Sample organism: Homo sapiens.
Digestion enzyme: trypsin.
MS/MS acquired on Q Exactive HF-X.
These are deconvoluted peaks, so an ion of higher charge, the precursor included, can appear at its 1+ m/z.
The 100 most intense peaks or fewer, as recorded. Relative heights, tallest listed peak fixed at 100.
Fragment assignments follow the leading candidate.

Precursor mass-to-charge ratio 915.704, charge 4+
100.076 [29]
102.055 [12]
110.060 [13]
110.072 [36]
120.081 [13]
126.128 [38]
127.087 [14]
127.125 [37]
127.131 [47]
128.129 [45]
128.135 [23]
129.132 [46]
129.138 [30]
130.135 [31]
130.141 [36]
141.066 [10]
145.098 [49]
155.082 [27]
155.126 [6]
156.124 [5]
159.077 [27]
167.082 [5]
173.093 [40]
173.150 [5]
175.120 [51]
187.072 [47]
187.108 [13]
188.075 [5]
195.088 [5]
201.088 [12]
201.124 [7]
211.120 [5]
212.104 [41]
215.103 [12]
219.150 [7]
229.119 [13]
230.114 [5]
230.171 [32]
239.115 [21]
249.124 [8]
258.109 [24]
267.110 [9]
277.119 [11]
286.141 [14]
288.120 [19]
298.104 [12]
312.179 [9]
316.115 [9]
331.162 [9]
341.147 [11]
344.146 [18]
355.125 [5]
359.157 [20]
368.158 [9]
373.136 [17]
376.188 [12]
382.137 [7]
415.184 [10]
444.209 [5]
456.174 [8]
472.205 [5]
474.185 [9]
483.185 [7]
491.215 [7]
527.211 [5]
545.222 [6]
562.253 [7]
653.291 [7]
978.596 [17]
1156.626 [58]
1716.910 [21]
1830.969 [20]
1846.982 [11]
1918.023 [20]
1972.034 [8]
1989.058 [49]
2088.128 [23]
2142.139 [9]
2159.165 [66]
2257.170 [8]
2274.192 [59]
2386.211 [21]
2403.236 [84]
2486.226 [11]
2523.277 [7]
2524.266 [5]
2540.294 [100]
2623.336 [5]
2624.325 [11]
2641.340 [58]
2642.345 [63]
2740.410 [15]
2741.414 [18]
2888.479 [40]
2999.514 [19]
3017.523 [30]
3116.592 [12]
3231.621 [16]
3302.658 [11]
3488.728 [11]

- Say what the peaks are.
  immonium E at 102.055, immonium H at 110.072, immonium F at 120.081, reporter ion at 126.128, reporter ion at 127.125, reporter ion at 127.131, reporter ion at 128.129, reporter ion at 128.135, reporter ion at 129.132, reporter ion at 129.138, reporter ion at 130.135, reporter ion at 130.141, TG-18 internal at 141.066, a2 at 145.098, b2-18 at 155.082, TG internal at 159.077, b2 at 173.093, y1 at 175.120, GE internal at 187.072, DV-28 internal at 187.108, GE internal isotope at 188.075, EA internal at 201.088, VT internal at 201.124, TH-28 internal at 211.120, b3-18 at 212.104, DV internal at 215.103, VE internal at 229.119, b3 at 230.114, whole tag at 230.171, TH internal at 239.115, EF-28 internal at 249.124, GEA internal at 258.109, HE internal at 267.110, EF internal at 277.119, y4(2+) at 286.141, TGE internal at 288.120, EAD-18 internal at 298.104, y2 at 312.179, EAD internal at 316.115, a4 at 331.162, b4-18 at 341.147, DVE internal at 344.146, b4 at 359.157, THE internal at 368.158, GEAD internal at 373.136, VEF internal at 376.188, HED internal at 382.137, EADV internal at 415.184, THED internal at 483.185, DVEF internal at 491.215, b6-18 at 527.211, b6 at 545.222, y7 at 1156.626, y11 at 1846.982, y12 at 1918.023, y13-17 at 1972.034, y13 at 1989.058, y14 at 2088.128, y15-17 at 2142.139, y15 at 2159.165, y16-17 at 2257.170, y16 at 2274.192, y17-17 at 2386.211, y17 at 2403.236, y18-17 at 2523.277, y18-17 isotope at 2524.266, y18 at 2540.294, y19-18 at 2623.336, y19-17 at 2624.325, y19 at 2641.340, y19 isotope at 2642.345, y20 at 2740.410, y20 isotope at 2741.414, y22-17 at 2999.514

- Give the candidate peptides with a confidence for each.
  ATGEADVEFVTHEDAVAAMSK[TMT6plex]DK[TMT6plex]NNMQHR
Chance of being right: 0.99

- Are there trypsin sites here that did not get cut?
  Cleavage was missed after K21 and K23, for a total of 2.

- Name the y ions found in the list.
  y1, y2, y4, y7, y11, y12, y13, y14, y15, y16, y17, y18, y19 and y20.